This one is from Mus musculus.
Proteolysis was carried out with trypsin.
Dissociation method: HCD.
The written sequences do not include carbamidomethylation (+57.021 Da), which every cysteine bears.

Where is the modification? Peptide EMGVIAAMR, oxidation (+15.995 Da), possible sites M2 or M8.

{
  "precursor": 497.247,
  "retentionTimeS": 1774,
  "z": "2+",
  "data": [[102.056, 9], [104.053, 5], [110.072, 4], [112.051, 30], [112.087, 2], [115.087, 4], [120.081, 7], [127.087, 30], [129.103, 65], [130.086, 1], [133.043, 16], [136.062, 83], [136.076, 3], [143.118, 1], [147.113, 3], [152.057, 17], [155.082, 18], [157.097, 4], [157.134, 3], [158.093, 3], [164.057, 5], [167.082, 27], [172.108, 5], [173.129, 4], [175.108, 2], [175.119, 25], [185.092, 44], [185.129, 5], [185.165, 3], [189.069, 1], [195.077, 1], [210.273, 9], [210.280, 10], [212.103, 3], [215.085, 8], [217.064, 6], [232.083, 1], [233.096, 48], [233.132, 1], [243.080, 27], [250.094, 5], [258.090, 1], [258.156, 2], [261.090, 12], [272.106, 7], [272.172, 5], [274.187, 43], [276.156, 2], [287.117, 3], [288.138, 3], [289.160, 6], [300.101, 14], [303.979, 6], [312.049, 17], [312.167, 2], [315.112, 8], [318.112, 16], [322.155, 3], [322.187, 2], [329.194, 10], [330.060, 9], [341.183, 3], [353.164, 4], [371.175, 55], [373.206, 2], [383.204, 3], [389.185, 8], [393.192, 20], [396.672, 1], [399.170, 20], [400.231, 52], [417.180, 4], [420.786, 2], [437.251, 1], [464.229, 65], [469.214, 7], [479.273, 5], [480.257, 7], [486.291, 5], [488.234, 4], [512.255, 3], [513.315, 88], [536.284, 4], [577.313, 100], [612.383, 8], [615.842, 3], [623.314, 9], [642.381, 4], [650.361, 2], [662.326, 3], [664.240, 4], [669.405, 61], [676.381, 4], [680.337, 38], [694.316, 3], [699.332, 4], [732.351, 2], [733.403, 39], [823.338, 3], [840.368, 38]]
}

site: M8 | peptide: EMGVIAAM[Oxidation]R. The observation of y4 at 464.229, y5 at 577.313 and y7 at 733.403 is consistent with M8 and inconsistent with M2.

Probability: 99%
Fragment assignments: 175.119: y1, 322.155: y2, 393.192: y3, 464.229: y4, 577.313: y5, 289.160: y5^2+, 676.381: y6, 733.403: y7, 261.090: b2, 318.112: b3, 417.180: b4, 158.093: y1-NH3, 258.156: y2-CH4SO, 329.194: y3-CH4SO, 400.231: y4-CH4SO, 513.315: y5-CH4SO, 612.383: y6-CH4SO, 669.405: y7-CH4SO, 243.080: b2-H2O, 300.101: b3-H2O, 399.170: b4-H2O, 512.255: b5-H2O, 102.056: a1, 233.096: a2, 389.185: a4, 288.138: internal MGV, 104.053: imm M, 112.087: imm R-NH3